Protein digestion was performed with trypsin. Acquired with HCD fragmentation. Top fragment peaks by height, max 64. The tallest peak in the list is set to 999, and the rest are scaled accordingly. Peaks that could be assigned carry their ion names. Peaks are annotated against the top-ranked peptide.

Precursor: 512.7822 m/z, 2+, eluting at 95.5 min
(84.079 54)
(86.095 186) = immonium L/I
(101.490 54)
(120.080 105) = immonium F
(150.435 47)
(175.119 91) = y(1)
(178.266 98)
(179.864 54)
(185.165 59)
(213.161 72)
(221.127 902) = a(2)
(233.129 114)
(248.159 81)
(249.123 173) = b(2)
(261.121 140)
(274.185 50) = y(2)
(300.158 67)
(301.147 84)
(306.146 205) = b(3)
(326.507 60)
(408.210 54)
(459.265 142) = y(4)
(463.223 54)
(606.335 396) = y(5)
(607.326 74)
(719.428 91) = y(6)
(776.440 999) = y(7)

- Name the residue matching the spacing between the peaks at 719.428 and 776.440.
  The gap equals 57.012 and corresponds to glycine (G), which has a residue mass of 57.021.

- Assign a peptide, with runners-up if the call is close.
  TFGLFANVR - 99%